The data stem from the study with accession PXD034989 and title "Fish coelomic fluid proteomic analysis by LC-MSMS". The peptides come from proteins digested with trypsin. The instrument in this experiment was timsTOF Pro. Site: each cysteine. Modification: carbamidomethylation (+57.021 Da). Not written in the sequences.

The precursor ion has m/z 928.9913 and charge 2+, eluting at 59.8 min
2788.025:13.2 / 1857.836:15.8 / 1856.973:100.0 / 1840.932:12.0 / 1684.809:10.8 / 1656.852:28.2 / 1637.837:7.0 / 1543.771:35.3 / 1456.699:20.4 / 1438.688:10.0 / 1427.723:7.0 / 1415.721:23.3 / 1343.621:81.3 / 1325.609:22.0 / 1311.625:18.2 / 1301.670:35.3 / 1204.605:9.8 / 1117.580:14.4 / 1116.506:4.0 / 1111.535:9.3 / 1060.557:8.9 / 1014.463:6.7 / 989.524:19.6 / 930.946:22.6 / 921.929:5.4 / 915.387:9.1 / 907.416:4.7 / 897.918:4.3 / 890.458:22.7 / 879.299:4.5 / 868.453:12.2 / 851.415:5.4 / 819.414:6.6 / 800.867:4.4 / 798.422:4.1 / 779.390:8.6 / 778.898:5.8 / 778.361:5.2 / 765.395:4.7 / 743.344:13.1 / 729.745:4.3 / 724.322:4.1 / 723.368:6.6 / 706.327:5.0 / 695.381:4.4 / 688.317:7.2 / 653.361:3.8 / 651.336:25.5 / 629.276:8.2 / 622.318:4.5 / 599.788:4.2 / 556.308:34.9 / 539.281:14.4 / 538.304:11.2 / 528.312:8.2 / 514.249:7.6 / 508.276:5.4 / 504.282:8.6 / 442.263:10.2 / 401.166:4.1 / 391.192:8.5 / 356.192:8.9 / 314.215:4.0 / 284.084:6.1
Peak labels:
y3 391.19
y4 504.28
y8 890.46
y9 989.52
y10 1060.56
y11 1117.58
y12 1204.61
y13 1301.67
y13++ 651.34
y14 1415.72
y15 1543.77
y16 1656.85
b4 442.26
b5 556.31
b6 653.36
b9 868.45
b5-H2O 538.30
b5-NH3 539.28
b7-NH3 723.37
b9-NH3 851.42
a5 528.31
p 1856.97
int. IQN 356.19
Ranking:
- TVIQNPSGAVTDAVITDR	0.99
Modified residues: none
Formula: C78H133N23O29
Residues whose order the peaks leave open: T1-V2, T11-V14, T16-R18